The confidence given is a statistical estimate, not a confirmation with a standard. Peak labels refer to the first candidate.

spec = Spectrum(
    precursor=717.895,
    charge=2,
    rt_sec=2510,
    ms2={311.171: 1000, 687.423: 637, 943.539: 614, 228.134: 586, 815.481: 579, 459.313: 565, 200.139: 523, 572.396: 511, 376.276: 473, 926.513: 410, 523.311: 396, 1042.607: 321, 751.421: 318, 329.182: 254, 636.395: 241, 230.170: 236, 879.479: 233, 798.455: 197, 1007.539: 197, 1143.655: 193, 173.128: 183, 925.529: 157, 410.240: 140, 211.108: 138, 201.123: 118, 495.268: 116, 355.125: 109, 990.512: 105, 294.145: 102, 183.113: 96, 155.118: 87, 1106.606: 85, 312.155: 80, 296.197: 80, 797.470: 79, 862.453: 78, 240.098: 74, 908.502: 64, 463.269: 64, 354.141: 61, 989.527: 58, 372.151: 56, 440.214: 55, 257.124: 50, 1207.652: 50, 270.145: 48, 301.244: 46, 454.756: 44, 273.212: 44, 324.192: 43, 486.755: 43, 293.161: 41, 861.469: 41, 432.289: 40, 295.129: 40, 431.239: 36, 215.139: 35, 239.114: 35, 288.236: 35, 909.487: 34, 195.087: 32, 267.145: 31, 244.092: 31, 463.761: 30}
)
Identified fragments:
m/z 376.276: y1+ +K(tmt)
m/z 523.311: y2+ +M(ox)
m/z 636.395: y3+ +I
m/z 751.421: y4+ +D
m/z 879.479: y5+ +Q
m/z 1007.539: y6+ +Q
m/z 1106.606: y7+ +V
m/z 1207.652: y8+ +T
m/z 228.134: b2+ +NL
m/z 329.182: b3+ +T
m/z 459.313: y2-CH4SO+
m/z 572.396: y3-CH4SO+
m/z 687.423: y4-CH4SO+
m/z 815.481: y5-CH4SO+
m/z 861.469: y5-H2O+
m/z 862.453: y5-NH3+
m/z 431.239: y5-H2O++
m/z 943.539: y6-CH4SO+
m/z 989.527: y6-H2O+
m/z 990.512: y6-NH3+
m/z 495.268: y6-H2O++
m/z 1042.607: y7-CH4SO+
m/z 1143.655: y8-CH4SO+
m/z 211.108: b2-NH3+
m/z 311.171: b3-H2O+
m/z 312.155: b3-NH3+
m/z 410.240: b4-H2O+
m/z 200.139: a2+
m/z 173.128: int. TV-CO
m/z 183.113: int. TV-H2O
m/z 201.123: int. TV
m/z 215.139: int. LT
m/z 244.092: int. QD
m/z 257.124: int. QQ
m/z 372.151: int. QQD
m/z 230.170: whole tag
What it could be:
* NLTVQQDIM(ox)K(tmt) | confident, 99%
Mods: oxidation on M9 and a TMT 6/10/11-plex tag on K10
Elemental formula: C58[13C]4H108N15[15N]O20S
Matched intensity: 82%
Protein match: Hydroxyacylglutathione hydrolase, mitochondrial (Hagh, Q99KB8)
Species: Mus musculus
Observed mass: 1433.775 Da

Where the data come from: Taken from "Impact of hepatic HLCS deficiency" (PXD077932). This sample is of Mus musculus origin. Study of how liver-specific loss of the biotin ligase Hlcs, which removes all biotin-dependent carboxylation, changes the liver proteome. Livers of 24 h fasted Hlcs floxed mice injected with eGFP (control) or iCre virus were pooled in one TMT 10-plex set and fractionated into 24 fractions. Recorded for this sample: run type: fraction series; material: liver; genotype: Hlcs floxed; time: 24 h fasted; tmt mix: eGFP-injected control and iCre-injected Hlcs liver knockout; fraction: 24. Enzyme used for proteolysis: trypsin. Spectra were acquired by HCD fragmentation; the instrument was Orbitrap Fusion Lumos.